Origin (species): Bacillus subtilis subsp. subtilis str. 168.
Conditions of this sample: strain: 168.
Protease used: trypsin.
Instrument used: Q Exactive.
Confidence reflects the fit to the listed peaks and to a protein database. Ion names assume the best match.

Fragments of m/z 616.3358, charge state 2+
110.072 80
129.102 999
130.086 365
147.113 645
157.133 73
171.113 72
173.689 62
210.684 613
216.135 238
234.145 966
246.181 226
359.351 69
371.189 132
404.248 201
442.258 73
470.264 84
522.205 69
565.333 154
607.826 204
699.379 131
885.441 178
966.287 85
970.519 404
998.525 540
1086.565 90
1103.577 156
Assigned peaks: y1 = 147.113, y2 = 234.145, y4 = 404.248, y10 = 1103.577, b6 = 699.379, b8 = 885.441, b9 = 998.525, y1-H2O = 129.102, y1-NH3 = 130.086, y2-H2O = 216.135, precursor-NH3(2+) = 607.826, int(GI) = 171.113
Sequences that fit:
1. KGDRLEEGISK | firm
Modifications: none; Chemical formula: C51H90N16O19; Calculated monoisotopic mass: 1230.6568 Da; Error: +0.2 ppm; Bonds covered: 6 of 10; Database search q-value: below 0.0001; Protein's organism: Bacillus subtilis; Stretches of unproven order: G2-E6